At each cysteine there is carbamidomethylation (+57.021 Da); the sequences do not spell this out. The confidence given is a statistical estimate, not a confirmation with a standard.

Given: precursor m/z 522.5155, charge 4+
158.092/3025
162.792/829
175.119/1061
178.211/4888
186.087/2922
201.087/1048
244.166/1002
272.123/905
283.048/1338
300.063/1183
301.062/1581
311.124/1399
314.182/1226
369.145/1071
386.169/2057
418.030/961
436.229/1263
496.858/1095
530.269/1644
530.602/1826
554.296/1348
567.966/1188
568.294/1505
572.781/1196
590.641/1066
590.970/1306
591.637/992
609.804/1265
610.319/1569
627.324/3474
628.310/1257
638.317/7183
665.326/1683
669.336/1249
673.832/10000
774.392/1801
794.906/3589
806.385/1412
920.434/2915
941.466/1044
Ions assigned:
175.119,y1 +R
554.296,y4 +LHE
669.336,y5 +D
806.385,y6 +H
920.434,y7 +N
609.804,y10^2 +GQI
638.317,y11^2 +G
673.832,y12^2 +A
794.906,y13^2 +K[GG]
530.269,y13^3
567.966,y14^3 +I
591.637,y15^3 +A
186.087,b2 +NA
386.169,b4 +EA
572.781,y9-NH3^2
665.326,y12-NH3^2
369.145,b4-NH3
158.092,a2
201.087,internal-AE
272.123,internal-AEA
314.182,internal-K[GG]A
530.602,y13^3 13C
Top hit: NAEAIK[GG]AGGQINHDLHER
Posterior probability: 0.99
Mods: a diglycine remnant of ubiquitin on K6 | Calculated monoisotopic mass: 2086.0304 Da | Explained intensity: 64% | Neutral mass: 2086.033 Da | Residues the ladder does not order: N1-A2, G9-I11, L15-E17

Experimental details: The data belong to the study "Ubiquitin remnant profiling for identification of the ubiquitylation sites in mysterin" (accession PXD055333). Source organism: Homo sapiens. Conditions of this sample: strain: HEK293T; material: cells; genotype: mysterin RING finger mutant (H4014N) overexpression; extract: K-ε-GG ubiquitin remnant peptide enrichment. Enzyme: trypsin. Instrument and fragmentation method: Orbitrap Fusion Lumos, HCD.